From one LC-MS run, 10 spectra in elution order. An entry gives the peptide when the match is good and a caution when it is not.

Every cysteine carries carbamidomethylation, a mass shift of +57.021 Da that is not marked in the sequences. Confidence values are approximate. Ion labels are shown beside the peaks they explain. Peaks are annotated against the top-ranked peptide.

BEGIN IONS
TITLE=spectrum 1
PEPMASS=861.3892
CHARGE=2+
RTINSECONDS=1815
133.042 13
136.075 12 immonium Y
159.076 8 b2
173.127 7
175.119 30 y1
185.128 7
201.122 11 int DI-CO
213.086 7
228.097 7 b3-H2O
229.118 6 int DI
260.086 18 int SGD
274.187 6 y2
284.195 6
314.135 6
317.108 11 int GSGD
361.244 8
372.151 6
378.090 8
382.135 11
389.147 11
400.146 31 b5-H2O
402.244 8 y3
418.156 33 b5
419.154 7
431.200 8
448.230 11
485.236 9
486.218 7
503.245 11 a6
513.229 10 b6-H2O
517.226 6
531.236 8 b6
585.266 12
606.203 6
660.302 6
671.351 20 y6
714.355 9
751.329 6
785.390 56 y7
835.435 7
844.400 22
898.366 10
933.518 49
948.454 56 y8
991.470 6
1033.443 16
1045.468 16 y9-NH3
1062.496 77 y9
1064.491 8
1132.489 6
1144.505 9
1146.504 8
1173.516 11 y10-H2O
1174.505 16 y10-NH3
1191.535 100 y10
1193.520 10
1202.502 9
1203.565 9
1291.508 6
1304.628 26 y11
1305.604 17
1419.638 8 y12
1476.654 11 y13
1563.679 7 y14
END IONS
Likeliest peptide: TGSGDIENYND(-18.01)ATQVR [0.70]; else TGSGDIENYNDAT(-18.01)QVR [0.15]

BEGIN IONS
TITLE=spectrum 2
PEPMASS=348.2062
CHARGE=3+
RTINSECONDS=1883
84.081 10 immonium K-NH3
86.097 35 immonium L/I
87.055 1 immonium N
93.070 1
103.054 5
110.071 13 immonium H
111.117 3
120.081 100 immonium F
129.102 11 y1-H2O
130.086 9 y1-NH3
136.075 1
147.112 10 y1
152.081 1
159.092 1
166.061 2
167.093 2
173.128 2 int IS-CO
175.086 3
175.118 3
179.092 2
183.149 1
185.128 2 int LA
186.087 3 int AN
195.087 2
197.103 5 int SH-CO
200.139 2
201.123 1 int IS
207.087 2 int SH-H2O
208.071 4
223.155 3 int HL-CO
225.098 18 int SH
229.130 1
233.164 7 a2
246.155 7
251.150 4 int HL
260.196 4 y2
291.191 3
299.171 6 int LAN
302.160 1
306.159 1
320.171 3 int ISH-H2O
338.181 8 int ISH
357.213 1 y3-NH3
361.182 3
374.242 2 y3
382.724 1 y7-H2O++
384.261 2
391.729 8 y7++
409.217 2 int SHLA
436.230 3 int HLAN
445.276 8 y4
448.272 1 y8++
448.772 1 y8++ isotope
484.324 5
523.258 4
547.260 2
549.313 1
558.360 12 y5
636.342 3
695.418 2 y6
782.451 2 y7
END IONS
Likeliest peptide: FISHLANIK [0.99]

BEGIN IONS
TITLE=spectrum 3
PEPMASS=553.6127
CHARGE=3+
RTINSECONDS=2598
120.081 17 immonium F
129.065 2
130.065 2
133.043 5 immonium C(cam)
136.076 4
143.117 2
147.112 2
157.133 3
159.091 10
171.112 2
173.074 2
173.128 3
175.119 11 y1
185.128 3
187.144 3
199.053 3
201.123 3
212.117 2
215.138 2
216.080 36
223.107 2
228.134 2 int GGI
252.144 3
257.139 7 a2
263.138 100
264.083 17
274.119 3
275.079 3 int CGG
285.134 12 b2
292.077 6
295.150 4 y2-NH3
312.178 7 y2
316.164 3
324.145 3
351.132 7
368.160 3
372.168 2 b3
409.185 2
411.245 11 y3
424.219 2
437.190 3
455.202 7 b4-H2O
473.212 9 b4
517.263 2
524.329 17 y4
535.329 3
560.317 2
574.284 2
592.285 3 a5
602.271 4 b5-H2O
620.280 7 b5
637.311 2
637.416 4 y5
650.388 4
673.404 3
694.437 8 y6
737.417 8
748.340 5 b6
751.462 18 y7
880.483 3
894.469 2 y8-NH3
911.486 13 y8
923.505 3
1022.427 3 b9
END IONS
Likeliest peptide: HFSTFQCGGILVHR [0.99]

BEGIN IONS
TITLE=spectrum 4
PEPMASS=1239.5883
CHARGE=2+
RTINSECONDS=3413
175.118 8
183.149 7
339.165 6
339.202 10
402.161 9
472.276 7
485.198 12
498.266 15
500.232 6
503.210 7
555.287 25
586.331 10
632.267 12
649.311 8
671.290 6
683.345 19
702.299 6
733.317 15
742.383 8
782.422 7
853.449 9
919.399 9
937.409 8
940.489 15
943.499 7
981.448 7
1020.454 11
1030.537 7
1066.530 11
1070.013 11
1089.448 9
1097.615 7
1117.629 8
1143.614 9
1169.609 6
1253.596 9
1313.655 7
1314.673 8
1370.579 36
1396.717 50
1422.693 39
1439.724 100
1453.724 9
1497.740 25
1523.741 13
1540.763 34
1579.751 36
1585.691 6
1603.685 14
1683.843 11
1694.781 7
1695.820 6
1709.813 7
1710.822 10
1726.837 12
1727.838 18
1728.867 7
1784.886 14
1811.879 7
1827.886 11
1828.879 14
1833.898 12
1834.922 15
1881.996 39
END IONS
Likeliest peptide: no peptide assigned

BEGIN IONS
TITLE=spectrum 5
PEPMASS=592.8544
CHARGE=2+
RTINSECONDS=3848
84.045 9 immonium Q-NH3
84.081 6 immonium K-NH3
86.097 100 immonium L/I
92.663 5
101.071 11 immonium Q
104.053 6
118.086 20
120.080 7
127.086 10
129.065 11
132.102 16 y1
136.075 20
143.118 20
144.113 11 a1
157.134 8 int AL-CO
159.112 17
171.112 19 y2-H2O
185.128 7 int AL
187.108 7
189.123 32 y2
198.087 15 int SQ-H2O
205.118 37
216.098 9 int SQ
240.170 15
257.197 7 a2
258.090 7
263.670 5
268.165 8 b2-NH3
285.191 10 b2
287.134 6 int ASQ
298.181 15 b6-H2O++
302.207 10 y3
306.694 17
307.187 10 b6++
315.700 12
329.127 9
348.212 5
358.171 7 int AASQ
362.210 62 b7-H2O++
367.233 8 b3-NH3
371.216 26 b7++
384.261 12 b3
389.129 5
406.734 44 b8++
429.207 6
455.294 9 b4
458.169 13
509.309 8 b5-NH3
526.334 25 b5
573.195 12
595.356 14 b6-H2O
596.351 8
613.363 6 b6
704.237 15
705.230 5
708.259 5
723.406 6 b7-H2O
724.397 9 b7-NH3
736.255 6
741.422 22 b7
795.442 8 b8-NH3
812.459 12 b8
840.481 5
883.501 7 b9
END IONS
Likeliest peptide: (+43.01)-KLVAASQAALGL [0.80]; else K(+43.01)LVAASQAALGL [0.10]

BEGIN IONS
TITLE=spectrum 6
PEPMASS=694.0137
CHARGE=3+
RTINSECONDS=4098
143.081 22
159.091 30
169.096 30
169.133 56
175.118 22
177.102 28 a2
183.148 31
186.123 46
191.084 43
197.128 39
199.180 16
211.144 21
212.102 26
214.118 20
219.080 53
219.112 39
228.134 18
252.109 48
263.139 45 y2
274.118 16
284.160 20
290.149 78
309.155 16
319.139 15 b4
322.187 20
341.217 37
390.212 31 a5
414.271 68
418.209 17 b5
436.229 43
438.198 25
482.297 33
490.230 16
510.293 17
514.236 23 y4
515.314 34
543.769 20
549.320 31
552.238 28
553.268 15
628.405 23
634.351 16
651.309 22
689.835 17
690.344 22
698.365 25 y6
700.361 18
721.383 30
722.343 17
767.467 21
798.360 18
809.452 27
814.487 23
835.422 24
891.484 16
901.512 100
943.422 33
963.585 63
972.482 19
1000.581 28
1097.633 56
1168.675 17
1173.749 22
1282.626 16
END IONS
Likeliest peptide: GFGGVQVSPPNENVAIHNPF [0.75]; else something unlisted [0.25]

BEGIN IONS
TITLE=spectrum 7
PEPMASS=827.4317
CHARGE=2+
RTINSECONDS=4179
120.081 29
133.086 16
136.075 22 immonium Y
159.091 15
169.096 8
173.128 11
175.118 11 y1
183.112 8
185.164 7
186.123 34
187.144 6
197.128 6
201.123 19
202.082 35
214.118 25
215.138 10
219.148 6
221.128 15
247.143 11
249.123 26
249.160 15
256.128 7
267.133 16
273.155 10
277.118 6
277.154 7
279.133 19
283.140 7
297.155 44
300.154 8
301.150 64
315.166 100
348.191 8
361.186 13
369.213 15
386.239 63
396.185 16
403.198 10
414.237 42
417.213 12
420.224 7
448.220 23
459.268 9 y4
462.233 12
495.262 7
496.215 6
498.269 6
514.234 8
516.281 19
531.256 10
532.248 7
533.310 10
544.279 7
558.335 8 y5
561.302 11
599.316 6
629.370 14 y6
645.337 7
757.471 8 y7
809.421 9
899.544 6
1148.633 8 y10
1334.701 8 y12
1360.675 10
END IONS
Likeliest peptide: (+43.01)-YLGEEYVKAVGNLR [0.20]; else YLGEEYVK(+43.01)AVGNLR [0.10]; else something unlisted [0.70]

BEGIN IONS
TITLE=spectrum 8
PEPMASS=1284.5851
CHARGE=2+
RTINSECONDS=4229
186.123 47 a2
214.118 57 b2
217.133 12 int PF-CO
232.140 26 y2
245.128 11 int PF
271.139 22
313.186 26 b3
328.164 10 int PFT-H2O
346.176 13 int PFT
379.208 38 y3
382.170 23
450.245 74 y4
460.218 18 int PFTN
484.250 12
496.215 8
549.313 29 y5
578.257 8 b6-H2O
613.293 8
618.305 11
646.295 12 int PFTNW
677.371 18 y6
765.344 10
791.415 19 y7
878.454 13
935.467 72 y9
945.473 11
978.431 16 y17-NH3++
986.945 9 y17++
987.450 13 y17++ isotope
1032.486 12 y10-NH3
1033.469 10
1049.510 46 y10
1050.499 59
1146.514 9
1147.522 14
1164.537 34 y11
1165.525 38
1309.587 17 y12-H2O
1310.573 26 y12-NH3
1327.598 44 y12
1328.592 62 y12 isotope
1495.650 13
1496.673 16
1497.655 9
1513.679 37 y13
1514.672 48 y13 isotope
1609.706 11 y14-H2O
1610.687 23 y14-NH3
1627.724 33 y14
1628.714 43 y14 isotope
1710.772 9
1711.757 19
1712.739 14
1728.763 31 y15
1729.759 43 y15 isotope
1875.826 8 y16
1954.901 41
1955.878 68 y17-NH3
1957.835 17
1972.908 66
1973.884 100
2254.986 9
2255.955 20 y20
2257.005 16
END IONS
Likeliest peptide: NVVDGQ(-17.03)PFTNWYDNGSNQVAFGR [0.50]; else NVVDGQPFTN(-17.03)WYDNGSNQVAFGR [0.15]; else something unlisted [0.35]

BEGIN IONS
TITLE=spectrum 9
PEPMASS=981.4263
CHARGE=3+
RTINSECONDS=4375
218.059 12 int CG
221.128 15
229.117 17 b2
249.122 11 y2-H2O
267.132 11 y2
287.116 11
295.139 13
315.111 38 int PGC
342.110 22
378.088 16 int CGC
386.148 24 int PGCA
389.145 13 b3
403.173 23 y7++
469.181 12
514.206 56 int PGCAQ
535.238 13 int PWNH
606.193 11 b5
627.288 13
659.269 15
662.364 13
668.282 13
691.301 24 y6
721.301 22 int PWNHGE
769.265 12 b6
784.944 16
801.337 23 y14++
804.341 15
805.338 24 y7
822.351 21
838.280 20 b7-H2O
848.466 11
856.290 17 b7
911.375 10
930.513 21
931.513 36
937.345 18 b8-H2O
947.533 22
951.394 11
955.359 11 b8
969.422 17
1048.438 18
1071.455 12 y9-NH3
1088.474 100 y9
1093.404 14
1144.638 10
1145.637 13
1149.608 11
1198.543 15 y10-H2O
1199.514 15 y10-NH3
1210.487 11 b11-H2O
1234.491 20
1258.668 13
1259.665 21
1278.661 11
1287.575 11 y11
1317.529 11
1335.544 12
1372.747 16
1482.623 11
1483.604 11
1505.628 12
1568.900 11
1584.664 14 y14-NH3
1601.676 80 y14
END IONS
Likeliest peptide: DLCGCYSVSSVLPGCAQPWNHGETFT [0.90]

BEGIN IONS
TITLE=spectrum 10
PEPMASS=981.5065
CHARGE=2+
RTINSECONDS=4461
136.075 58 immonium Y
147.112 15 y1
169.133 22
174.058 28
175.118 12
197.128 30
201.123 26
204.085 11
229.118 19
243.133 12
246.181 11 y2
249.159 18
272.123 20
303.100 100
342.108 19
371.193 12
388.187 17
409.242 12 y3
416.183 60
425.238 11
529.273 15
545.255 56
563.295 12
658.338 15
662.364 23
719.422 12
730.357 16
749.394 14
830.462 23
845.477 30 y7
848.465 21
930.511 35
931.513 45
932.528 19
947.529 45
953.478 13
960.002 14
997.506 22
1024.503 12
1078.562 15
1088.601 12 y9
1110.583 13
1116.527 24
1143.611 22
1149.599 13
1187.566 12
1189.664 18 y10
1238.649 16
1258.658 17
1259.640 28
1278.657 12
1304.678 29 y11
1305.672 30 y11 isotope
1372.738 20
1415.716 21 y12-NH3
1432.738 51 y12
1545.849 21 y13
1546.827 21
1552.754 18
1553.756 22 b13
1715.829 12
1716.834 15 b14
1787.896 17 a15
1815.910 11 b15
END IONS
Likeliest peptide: (+43.01)-MELIQDTSRPPLEYVK [0.75]; else something unlisted [0.25]

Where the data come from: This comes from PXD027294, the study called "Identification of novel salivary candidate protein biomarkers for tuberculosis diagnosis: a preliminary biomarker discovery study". The sample analysed here came from Homo sapiens. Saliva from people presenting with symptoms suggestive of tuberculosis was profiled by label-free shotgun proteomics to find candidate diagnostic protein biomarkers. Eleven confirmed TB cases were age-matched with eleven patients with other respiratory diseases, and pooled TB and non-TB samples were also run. Salivary proteins methanol/chloroform precipitated, FASP trypsin digestion, C18 desalting; nanoLC C18 (60 min 6-40% acetonitrile gradient) on Q Exactive Orbitrap, top-10 data-dependent acquisition, positive mode. Conditions of this sample: material: saliva. Enzyme used for proteolysis: trypsin. Spectra from Q Exactive, fragmentation method HCD.